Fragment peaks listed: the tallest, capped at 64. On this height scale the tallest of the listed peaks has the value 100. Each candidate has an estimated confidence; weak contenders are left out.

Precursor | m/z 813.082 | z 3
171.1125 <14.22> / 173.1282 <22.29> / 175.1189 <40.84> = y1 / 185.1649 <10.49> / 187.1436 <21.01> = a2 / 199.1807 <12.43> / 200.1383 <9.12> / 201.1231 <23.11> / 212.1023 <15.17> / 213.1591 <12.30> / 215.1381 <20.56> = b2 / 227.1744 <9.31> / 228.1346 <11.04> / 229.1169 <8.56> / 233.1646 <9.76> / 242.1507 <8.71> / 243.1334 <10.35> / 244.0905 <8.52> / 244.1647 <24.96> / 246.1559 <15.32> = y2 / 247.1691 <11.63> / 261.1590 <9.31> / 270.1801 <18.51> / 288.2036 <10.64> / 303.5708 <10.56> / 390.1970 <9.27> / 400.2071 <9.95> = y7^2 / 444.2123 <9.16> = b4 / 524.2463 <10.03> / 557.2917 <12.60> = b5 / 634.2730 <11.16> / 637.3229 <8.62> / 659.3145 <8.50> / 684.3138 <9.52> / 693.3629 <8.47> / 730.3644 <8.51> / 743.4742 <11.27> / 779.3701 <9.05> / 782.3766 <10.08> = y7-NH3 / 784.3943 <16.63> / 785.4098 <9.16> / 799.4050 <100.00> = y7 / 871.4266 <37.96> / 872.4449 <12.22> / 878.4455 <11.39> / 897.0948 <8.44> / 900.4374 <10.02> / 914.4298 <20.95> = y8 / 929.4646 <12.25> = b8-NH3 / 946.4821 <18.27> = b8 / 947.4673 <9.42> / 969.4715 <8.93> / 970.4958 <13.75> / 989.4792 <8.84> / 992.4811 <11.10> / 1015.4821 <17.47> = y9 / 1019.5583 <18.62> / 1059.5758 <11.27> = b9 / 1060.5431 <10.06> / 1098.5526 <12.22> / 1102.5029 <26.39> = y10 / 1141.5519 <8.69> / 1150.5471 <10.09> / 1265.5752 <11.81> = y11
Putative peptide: LTDNIFLEILYSTDPNLNDAR
Confidence in the match: 0.99
Lower-ranked matches: nothing close
PTMs: none | Calculated monoisotopic mass: 2436.2173 Da | Matched intensity: 38% | Cleavages seen: 12 of 20 | Species: Bos taurus | Observed mass: 2436.224 Da | Order not fixed by the main ion series: L1-T2, D3-N4, F6-E8, P15-D19

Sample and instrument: Sampled organism(s): Bos taurus. Conditions of this sample: strain: German Holstein; material: kidney cortex and medulla; medium: total mixed ration, 15% crude protein. Cleaved with trypsin. Measurements were performed with Q Exactive HF as the instrument.